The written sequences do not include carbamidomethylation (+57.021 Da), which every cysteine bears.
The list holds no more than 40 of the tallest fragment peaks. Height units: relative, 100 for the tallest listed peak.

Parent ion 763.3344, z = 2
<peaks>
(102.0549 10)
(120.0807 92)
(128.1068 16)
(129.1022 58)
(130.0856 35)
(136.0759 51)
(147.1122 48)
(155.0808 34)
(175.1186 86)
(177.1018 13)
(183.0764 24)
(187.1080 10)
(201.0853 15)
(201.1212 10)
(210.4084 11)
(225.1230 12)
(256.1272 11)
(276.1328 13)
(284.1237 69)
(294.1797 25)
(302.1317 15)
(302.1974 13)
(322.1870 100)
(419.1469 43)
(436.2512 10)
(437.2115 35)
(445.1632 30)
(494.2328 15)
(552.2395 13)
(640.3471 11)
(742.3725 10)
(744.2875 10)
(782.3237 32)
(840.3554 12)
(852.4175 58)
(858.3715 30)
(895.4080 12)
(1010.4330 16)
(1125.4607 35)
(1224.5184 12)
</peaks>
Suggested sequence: [+42.0106]-SATVDDLTEDFDR, very high, 99%
Chemical formula: C63H96N16O28
Calculated monoisotopic mass: 1524.6580 Da
Bonds covered: 9 of 12
Species: Phaeodactylum tricornutum
Order not fixed by the main ion series: S1-A2, T8-E9, F11-D12
Peaks accounted for: a1 at 102.0549, Imm-F at 120.0807, y1 at 175.1186, b2-H2O at 183.0764, b2 at 201.0853, int. TV at 201.1212, b3-H2O at 284.1237, b3 at 302.1317, y3 at 437.2115, y4 at 552.2395, y6 at 782.3237, y7 at 895.4080, y8 at 1010.4330, y9 at 1125.4607, y10 at 1224.5184

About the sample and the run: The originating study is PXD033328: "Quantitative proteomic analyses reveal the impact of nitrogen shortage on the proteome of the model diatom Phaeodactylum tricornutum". Organism of origin: Phaeodactylum tricornutum. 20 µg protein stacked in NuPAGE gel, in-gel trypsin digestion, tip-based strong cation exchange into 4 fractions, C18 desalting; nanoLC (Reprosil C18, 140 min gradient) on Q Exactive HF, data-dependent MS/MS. Sample details: strain: Pt1 CCMP2561; material: cells; time: 7 days. Protein cleavage by trypsin. Acquisition: HCD on Q Exactive HF.